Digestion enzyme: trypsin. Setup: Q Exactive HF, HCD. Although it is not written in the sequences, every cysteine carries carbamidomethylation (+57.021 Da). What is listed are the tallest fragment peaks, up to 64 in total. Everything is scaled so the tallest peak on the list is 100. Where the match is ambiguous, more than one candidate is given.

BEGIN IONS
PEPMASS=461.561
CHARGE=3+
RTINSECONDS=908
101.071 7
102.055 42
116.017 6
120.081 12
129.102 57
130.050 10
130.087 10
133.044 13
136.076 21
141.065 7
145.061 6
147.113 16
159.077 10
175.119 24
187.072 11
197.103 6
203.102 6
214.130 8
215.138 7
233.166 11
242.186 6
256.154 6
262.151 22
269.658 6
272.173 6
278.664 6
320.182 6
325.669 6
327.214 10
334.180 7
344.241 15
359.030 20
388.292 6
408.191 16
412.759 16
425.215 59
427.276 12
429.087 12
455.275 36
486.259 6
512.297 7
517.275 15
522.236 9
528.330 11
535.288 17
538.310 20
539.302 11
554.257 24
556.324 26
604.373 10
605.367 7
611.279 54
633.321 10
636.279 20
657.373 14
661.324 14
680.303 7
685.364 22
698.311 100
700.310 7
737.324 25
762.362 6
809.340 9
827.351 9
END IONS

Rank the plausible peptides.
1) GRLQTESGEYSR, 99%

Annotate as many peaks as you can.
y1 175.119, y2 262.151, y3 425.215, y4 554.257, y5 611.279, y6 698.311, y7 827.351, b2 214.130, b3 327.214, b4 455.275, b5 556.324, b5++ 278.664, b6 685.364, y3-NH3 408.191, y6-H2O 680.303, y7-H2O 809.340, b2-NH3 197.103, b5-H2O 538.310, b5-H2O++ 269.658, b6-H2O++ 334.180, a4 427.276, a5 528.330, a6 657.373, internal-SG 145.061, internal-GE-CO 159.077, internal-GE 187.072, Q immonium 101.071, E immonium 102.055, Y immonium 136.076

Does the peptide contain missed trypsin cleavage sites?
It contains 1, located after R2.